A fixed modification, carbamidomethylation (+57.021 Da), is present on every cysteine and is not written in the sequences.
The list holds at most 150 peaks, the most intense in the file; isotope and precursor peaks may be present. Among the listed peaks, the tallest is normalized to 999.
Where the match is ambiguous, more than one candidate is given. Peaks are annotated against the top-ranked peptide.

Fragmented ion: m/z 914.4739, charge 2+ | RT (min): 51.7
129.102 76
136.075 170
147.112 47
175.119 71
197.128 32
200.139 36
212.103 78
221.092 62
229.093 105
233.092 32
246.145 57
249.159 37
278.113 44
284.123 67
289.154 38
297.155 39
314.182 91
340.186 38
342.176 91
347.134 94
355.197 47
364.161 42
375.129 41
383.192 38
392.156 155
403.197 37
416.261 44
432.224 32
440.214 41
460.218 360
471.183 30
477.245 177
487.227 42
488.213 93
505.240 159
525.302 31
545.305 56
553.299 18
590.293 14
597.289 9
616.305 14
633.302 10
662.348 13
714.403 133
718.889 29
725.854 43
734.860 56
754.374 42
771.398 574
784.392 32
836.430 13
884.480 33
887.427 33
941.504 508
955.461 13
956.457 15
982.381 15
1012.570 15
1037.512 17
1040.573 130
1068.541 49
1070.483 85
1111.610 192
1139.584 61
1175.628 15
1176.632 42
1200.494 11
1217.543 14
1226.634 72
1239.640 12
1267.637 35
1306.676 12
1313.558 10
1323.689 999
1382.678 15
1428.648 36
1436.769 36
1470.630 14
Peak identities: 136.075 imm Y, 175.119 y1+, 221.092 b2+, 229.093 internal GGN, 278.113 b3+, 284.123 internal PDA, 340.186 internal IPE, 342.176 internal GGNL, 364.161 a4+, 375.129 b4-NH3+, 383.192 internal PDAV, 392.156 b4+, 416.261 y3+, 440.214 internal NLPD, 477.245 a5+, 487.227 b5-H2O+, 488.213 b5-NH3+, 505.240 b5+, 545.305 y4+, 553.299 internal PDAVGI, 597.289 internal PEEQL, 662.348 y12++, 718.889 y13++, 754.374 y6-NH3+, 771.398 y6+, 884.480 y7+, 887.427 b9+, 941.504 y8+, 1040.573 y9+, 1111.610 y10+, 1226.634 y11+, 1323.689 y12+, 1436.769 y13+
Top hit: YGGNLPDAVGIPEEQLR
Chance of being right: 0.90
Could also be: nothing close
Modifications: none | Calculated mass: 1826.9163 Da | Error: +9.3 ppm | Intensity explained: 68% | Measured neutral mass: 1826.933 Da

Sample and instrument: Proteolysis: trypsin. The spectra were recorded on Q Exactive HF.